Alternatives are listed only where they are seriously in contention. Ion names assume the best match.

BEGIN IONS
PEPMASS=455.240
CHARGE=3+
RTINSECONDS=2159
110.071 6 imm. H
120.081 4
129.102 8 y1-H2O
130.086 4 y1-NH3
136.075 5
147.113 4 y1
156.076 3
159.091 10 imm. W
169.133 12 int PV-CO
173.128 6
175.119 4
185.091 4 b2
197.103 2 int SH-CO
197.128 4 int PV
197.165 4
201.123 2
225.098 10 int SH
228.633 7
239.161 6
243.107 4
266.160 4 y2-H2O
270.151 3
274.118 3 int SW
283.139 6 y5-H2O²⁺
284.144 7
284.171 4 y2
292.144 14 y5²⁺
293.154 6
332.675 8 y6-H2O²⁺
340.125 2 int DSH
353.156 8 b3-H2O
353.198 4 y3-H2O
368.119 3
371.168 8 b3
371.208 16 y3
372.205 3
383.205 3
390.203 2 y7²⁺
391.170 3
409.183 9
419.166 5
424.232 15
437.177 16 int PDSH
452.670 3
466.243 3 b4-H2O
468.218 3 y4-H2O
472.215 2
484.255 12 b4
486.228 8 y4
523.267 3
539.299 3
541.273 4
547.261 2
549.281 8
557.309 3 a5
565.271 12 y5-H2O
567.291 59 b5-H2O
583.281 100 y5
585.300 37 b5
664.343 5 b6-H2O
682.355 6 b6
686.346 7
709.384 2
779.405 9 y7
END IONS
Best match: PSWLTPVPDSHK 0.90
PTMs: none | Monoisotopic mass: 1362.6932 Da | From protein: Proteasome activator complex subunit 4 (PSME4, Q14997) | Location: 376-387 | Species: Homo sapiens

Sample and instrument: Taxonomy: Homo sapiens. The protease here was trypsin. Fragment ions were generated by HCD.